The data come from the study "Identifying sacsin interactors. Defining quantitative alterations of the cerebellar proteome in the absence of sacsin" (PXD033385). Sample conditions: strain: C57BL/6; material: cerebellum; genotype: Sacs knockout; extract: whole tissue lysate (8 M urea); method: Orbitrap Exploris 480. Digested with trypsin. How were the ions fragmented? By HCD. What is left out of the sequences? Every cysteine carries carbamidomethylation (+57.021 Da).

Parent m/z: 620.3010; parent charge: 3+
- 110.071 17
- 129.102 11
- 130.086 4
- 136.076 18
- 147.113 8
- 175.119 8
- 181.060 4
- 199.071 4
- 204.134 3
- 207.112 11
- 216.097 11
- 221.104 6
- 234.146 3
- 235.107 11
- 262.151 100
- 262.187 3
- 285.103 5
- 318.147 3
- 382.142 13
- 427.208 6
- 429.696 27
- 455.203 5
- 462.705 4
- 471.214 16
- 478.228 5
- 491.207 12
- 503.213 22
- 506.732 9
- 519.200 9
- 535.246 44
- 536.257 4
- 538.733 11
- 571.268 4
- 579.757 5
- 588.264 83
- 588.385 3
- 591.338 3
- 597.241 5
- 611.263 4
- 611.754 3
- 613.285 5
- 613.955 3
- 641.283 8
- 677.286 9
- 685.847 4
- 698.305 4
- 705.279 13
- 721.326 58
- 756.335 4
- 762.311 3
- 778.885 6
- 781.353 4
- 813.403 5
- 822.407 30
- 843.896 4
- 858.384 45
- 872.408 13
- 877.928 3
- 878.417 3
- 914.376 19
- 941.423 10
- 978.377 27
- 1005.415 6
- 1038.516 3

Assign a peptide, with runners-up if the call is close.
GHLAKIYAM(+15.99)HWGTDSR
Certainty: probable

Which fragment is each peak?
y2 = 262.15 | y6 = 721.33 | y7 = 858.38 | y5 = 535.25 | y7(2+) = 429.70 | y8(2+) = 503.21 | imm(Y) = 136.08 | imm(H) = 110.07 | y8-CH4SO(2+) = 471.21 | YAM(+15.99) internal = 382.14 | YA internal = 235.11 | YA-CO internal = 207.11 | y9(2+) = 538.73 | y8-CH4SO = 941.42 | YAM(+15.99)H internal = 519.20 | y9-CH4SO(2+) = 506.73 | y1 = 175.12 | y8 = 1005.42 | M(+15.99)H internal = 285.10 | y4 = 478.23 | y10-H2O(2+) = 611.26 | y10-NH3(2+) = 611.75

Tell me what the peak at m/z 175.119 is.
m/z 175.119: y1, the last residue (R), charge 1+.